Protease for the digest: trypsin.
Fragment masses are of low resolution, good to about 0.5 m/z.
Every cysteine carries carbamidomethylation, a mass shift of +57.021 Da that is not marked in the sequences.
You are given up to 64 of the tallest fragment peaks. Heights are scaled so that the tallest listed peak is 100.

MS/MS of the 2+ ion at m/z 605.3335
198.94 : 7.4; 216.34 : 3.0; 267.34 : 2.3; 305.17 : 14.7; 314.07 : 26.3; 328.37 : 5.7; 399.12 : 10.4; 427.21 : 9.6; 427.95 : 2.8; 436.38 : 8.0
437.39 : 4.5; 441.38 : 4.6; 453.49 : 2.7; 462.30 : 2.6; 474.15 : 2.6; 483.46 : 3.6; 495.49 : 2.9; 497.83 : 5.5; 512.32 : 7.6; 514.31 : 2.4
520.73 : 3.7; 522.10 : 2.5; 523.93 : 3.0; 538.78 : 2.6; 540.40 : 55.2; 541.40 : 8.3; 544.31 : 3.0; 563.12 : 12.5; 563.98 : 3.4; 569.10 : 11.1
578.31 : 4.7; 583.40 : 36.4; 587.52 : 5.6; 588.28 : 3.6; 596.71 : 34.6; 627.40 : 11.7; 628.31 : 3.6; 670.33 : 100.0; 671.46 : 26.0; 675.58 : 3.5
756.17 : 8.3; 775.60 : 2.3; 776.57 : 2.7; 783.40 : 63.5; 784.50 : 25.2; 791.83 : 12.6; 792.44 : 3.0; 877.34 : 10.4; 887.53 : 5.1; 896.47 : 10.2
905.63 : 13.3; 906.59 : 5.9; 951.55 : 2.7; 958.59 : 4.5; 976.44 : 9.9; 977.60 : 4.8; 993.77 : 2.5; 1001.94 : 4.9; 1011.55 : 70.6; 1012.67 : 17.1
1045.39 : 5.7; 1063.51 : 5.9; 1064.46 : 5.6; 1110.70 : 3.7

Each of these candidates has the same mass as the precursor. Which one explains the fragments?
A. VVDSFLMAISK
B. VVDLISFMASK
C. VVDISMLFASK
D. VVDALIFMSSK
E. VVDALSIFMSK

B.

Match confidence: very high
Identified fragments:
305.17,y3+
314.07,b3+
427.21,b4+
436.38,y4+
512.32,a5+
540.40,b5+
541.40,b5+ isotope
583.40,y5+
596.71,prec-H2O++
627.40,b6+
628.31,b6+ isotope
670.33,y6+
671.46,y6+ isotope
783.40,y7+
784.50,y7+ isotope
887.53,b8-H2O+
896.47,y8+
905.63,b8+
906.59,b8+ isotope
958.59,b9-H2O+
976.44,b9+
977.60,b9+ isotope
1011.55,y9+
1012.67,y9+ isotope
1063.51,b10+
1110.70,y10+